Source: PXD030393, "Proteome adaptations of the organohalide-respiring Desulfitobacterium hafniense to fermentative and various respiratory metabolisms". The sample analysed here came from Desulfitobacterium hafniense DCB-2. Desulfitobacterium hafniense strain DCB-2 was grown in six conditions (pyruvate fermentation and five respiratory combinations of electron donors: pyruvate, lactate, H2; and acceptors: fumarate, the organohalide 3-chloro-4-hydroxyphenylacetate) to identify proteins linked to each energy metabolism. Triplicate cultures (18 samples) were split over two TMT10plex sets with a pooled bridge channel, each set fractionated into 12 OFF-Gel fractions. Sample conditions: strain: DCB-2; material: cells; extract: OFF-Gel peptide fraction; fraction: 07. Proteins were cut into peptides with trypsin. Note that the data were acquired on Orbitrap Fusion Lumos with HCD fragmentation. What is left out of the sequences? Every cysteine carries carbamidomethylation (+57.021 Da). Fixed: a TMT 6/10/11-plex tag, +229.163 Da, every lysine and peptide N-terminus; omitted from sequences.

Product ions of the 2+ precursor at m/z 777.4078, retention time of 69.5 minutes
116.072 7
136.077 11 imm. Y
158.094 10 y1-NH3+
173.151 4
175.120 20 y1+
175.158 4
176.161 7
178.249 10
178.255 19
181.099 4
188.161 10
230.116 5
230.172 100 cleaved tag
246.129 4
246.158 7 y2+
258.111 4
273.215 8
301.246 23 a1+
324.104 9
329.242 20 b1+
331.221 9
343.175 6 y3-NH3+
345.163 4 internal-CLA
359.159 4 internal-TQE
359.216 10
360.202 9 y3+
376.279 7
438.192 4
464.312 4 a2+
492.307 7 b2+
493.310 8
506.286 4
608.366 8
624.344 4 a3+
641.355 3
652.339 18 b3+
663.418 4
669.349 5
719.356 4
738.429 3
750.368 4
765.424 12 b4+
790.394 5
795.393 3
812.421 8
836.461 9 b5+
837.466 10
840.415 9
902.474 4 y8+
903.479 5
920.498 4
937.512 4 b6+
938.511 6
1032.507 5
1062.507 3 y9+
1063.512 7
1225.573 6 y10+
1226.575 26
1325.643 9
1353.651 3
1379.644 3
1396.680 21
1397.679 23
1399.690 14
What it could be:
1. VYCLATQENAR, probability 99%
Chemical formula: C63[13C]4H109N18[15N]O21S
Precursor error: +9.0 ppm
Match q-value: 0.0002
Precursor neutral mass: 1552.801 Da